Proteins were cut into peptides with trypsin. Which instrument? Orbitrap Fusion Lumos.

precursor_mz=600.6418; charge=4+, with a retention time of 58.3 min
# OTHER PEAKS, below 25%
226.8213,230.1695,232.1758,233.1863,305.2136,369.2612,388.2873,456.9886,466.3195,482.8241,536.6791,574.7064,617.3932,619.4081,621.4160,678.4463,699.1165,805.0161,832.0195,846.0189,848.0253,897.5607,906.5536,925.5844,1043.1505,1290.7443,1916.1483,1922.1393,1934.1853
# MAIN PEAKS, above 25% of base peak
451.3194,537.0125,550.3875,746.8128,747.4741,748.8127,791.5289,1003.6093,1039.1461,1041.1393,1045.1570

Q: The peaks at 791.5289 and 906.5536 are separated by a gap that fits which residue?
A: The step is 115.0247; aspartate (D) has residue mass 115.0269 and matches it.

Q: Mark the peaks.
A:
y1: 451.3194
y2: 550.3875
y3: 678.4463
y4: 791.5289
y5: 906.5536
y6: 1003.6093
y9++: 832.0195
b1++: 369.2612
b3++: 482.8241
b4+++: 466.3195
b6++: 805.0161
b6+++: 537.0125
b7+++: 574.7064
b8++: 925.5844
b8+++: 617.3932
tag ion: 305.2136

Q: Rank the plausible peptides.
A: [TMTpro]-K[TMTpro]LNK[TMTpro]PDLQVK[TMTpro] [very high]

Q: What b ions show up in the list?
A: b1, b3, b4, b6, b7 and b8.